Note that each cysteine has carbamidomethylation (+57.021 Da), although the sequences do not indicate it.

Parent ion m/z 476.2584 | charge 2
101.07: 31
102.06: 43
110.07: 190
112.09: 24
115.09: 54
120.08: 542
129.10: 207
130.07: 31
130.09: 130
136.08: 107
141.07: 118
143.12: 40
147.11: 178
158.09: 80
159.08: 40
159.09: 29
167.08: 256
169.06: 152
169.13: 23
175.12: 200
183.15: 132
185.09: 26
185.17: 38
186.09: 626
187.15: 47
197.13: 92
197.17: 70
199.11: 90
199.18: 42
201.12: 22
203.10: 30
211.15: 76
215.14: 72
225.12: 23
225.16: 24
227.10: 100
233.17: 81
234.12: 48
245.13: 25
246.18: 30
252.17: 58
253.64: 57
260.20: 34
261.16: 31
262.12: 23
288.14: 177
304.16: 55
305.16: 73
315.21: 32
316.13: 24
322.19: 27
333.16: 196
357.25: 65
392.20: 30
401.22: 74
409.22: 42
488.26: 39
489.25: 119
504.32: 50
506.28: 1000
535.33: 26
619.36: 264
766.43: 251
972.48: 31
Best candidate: ANFLPSFR 99%
Modified residues: none; Intensity explained: 64%
Interpreted peaks:
101.07: 31 <?>
102.06: 43 <?>
110.07: 190 <?>
112.09: 24 <R-NH3 immonium>
115.09: 54 <?>
120.08: 542 <F immonium>
129.10: 207 <?>
130.07: 31 <?>
130.09: 130 <?>
136.08: 107 <?>
141.07: 118 <?>
143.12: 40 <?>
147.11: 178 <?>
158.09: 80 <a2>
159.08: 40 <?>
159.09: 29 <?>
167.08: 256 <internal PS-H2O>
169.06: 152 <b2-NH3>
169.13: 23 <?>
175.12: 200 <y1>
183.15: 132 <internal LP-CO>
185.09: 26 <internal PS>
185.17: 38 <?>
186.09: 626 <b2>
187.15: 47 <?>
197.13: 92 <?>
197.17: 70 <?>
199.11: 90 <?>
199.18: 42 <?>
201.12: 22 <?>
203.10: 30 <?>
211.15: 76 <internal LP>
215.14: 72 <?>
225.12: 23 <?>
225.16: 24 <?>
227.10: 100 <?>
233.17: 81 <internal FL-CO>
234.12: 48 <internal NF-CO>
245.13: 25 <y4-NH3²⁺>
246.18: 30 <?>
252.17: 58 <?>
253.64: 57 <y4²⁺>
260.20: 34 <?>
261.16: 31 <internal FL>
262.12: 23 <internal NF>
288.14: 177 <?>
304.16: 55 <?>
305.16: 73 <a3>
315.21: 32 <?>
316.13: 24 <b3-NH3>
322.19: 27 <y2>
333.16: 196 <b3>
357.25: 65 <?>
392.20: 30 <y3-NH3>
401.22: 74 <?>
409.22: 42 <y3>
488.26: 39 <y4-H2O>
489.25: 119 <y4-NH3>
504.32: 50 <?>
506.28: 1000 <y4>
535.33: 26 <?>
619.36: 264 <y5>
766.43: 251 <y6>
972.48: 31 <?>

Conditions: Biological source: Bombyx mori. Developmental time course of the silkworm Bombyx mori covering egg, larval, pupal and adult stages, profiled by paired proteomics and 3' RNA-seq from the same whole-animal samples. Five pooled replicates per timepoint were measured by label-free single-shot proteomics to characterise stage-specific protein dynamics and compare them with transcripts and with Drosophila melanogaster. Conditions of this sample: material: whole animal; time: egg, freshly laid (white); stage: egg. Digestion protease: trypsin. These are HCD spectra acquired on Orbitrap Exploris 480.